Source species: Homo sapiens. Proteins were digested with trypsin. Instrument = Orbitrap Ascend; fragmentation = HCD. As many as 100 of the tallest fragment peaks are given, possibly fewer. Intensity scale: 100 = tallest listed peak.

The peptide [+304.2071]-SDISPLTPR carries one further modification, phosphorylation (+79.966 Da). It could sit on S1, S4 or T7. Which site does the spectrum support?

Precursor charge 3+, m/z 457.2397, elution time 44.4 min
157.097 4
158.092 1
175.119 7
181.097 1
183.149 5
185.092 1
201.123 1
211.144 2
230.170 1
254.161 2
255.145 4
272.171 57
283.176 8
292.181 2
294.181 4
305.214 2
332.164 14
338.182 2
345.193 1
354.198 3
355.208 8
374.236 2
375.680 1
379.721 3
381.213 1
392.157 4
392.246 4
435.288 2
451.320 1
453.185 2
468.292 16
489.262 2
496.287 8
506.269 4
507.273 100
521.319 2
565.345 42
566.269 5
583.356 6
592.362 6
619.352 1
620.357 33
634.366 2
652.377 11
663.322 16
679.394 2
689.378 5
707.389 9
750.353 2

Fits T7, not S4: y5 2+ at 332.164, y5 at 663.322 and b4 at 707.389. Evidence: b2 at 507.273, b3 at 620.357 and y5 at 663.322. Fits T7. Does not fit S1. It sits on T7: [+304.2071]-SDISPLT[+79.9663]PR.

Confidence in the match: very high, 99%
Ion assignments: 175.12: y1 | 272.17: y2 | 453.19: y3 | 566.27: y4 | 663.32: y5 | 332.16: y5 2+ | 750.35: y6 | 375.68: y6 2+ | 392.25: b1 | 507.27: b2 | 620.36: b3 | 707.39: b4 | 158.09: y1-NH3 | 254.16: y2-H2O | 255.15: y2-NH3 | 355.21: y3-H3PO4 | 468.29: y4-H3PO4 | 565.35: y5-H3PO4 | 283.18: y5-H3PO4 2+ | 652.38: y6-H3PO4 | 489.26: b2-H2O | 689.38: b4-H2O | 592.36: a3 | 679.39: a4 | 157.10: internal-SP-CO | 183.15: internal-PL-CO | 185.09: internal-SP | 201.12: internal-IS | 211.14: internal-PL | 392.16: internal-PLT[+79.9663] | 305.21: intact tag